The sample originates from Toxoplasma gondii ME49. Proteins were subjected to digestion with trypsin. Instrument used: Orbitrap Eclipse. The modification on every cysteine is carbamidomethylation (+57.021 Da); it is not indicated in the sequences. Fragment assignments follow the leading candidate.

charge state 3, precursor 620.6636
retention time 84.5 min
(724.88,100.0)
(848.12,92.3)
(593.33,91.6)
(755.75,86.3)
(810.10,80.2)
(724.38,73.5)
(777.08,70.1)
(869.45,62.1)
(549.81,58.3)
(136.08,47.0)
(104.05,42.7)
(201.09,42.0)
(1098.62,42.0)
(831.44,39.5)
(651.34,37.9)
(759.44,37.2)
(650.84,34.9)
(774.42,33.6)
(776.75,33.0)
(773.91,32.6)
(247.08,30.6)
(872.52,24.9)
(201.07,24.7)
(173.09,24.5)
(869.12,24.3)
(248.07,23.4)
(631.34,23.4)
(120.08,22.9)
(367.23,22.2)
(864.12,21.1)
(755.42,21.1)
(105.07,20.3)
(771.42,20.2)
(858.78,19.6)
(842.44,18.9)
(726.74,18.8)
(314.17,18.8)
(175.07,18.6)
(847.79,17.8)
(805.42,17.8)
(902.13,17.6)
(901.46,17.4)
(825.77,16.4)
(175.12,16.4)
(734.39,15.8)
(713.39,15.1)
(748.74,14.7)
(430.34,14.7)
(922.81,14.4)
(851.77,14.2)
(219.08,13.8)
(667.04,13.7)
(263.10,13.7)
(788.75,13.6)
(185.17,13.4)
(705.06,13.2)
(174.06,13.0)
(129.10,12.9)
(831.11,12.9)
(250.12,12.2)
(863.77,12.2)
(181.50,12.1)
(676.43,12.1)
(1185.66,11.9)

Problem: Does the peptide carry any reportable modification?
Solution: None.

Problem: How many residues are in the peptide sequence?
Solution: 16 residues long.

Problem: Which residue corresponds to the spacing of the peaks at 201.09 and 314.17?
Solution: A gap of 113.08 fits leucine or isoleucine (L/I), residue mass 113.08.

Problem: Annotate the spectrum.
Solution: 175.12: y1 +R, 631.34: y5, 759.44: y6 +K, 872.52: y7 +L, 1098.62: y9 +PE, 549.81: y9^2, 1185.66: y10 +S, 593.33: y10^2, 650.84: y11^2 +D, 724.38: y12^2 +F, 773.91: y13^2 +V, 201.09: b2 +EA, 314.17: b3 +L, 173.09: a2, 120.08: F immonium, 651.34: y11^2 M+1, 724.88: y12^2 M+1, 774.42: y13^2 M+1

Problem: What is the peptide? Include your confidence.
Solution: EALVFDSPELKDVIER [0.99]